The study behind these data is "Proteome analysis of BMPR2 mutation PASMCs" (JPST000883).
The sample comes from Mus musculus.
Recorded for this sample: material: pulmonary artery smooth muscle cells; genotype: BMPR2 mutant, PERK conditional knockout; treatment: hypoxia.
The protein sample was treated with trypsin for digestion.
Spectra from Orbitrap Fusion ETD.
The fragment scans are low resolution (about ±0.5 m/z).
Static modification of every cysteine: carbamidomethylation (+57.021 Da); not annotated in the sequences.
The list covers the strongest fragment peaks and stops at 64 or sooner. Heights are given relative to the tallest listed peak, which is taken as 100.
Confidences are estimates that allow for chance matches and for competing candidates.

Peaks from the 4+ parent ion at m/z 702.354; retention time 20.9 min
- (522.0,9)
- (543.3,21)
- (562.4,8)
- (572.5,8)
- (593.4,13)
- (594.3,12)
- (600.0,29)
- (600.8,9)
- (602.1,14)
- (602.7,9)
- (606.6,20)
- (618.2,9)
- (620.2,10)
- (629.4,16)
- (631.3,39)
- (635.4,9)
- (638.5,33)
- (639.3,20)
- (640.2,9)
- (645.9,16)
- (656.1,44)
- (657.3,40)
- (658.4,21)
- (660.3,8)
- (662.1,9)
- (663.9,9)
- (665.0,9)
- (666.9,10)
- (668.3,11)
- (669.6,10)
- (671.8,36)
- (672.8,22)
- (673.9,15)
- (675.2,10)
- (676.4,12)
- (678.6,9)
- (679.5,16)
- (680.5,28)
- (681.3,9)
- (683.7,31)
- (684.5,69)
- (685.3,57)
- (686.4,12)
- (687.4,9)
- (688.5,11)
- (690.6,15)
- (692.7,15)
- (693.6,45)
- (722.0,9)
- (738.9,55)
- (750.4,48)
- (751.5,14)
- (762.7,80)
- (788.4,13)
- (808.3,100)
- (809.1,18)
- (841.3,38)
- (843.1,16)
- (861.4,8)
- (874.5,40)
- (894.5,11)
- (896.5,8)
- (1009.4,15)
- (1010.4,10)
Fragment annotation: 693.6: y13++ | 722.0: y14++ +G | 750.4: y15++ +G | 843.1: y17++ +GK | 638.5: y19+++ +DL | 738.9: y22+++ +GED | 762.7: y23+++ +A | 808.3: y24+++ +H | 841.3: y25+++ +V | 874.5: y26+++ +V | 593.4: b6 | 894.5: b9 +GED | 1009.4: b10 +D | 1010.4: b10 M+1
ID: SVVVHAGEDDLGKGGNQASLQNGNAGRR - 0.99
Monoisotopic mass: 2805.3866 Da | Intensity explained: 37% | Bond coverage: 11 of 27 | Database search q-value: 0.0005 | Protein: Extracellular superoxide dismutase [Cu-Zn] (Sod3, O09164) | Species: Mus musculus | Residues whose order the peaks leave open: S1-V2, G7-D9, G12-K13, N16-R28